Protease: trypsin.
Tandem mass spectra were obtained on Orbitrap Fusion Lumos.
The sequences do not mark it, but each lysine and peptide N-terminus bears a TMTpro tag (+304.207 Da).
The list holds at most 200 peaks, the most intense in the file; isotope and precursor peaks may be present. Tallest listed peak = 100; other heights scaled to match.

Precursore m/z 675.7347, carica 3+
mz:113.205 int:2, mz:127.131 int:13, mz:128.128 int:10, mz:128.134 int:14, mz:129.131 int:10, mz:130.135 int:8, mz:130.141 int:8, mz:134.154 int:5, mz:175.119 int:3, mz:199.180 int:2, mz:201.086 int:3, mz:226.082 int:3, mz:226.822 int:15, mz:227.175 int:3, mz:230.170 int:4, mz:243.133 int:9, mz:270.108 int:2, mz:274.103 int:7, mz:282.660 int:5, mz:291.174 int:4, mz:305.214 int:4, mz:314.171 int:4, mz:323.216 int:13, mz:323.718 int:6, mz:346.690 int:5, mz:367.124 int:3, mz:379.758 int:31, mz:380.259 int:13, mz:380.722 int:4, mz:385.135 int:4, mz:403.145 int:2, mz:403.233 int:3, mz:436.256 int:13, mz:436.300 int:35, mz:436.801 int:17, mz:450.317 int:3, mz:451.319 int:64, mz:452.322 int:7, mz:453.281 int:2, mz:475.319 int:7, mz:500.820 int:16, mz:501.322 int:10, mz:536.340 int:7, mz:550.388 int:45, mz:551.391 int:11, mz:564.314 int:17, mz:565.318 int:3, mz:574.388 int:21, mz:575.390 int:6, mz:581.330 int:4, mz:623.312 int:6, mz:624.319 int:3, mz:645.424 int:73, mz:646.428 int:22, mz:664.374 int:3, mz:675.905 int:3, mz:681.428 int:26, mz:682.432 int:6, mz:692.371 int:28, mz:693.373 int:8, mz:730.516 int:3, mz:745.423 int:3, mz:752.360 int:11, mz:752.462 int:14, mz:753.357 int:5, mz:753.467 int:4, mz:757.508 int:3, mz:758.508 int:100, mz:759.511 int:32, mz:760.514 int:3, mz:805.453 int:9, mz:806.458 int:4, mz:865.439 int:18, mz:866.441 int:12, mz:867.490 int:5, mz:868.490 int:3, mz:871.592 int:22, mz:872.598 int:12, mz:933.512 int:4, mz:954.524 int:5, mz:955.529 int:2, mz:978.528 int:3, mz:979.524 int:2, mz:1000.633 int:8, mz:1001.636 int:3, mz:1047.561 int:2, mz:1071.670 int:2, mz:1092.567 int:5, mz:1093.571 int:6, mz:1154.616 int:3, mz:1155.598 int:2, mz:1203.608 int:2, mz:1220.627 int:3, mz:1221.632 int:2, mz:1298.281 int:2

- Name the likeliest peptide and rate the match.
  GLVALIEASDAMVK - confident

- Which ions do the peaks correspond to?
  tag reporter 127.131; tag reporter 128.128; tag reporter 128.134; tag reporter 129.131; tag reporter 130.135; tag reporter 130.141; tag reporter 134.154; internal LI-CO 199.180; internal EA 201.086; internal LI 227.175; internal IE 243.133; internal ASD 274.103; intact tag 305.214; internal IEA 314.171; internal EASD 403.145; y1 451.319; y1 isotope 452.322; b2 475.319; y2 550.388; y2 isotope 551.391; b3 574.388; b3 isotope 575.390; b4 645.424; b4 isotope 646.428; y3 681.428; y3 isotope 682.432; a5 730.516; y4 752.462; y4 isotope 753.467; b5 758.508; b5 isotope 759.511; b5 2nd isotope 760.514; y5 867.490; y5 isotope 868.490; b6 871.592; b6 isotope 872.598; y6 954.524; y6 isotope 955.529; b7 1000.633; b7 isotope 1001.636; b8 1071.670
Looks chimeric with: MQQLQNIIETAFER (3+, m/z 675.70): y1 175.119; b2 564.314; y5 623.312; b3 692.371; y6 752.360; b4 805.453; y7 865.439; b5 933.512; y8 978.528; b6 1047.561; y9 1092.567; y10 1220.627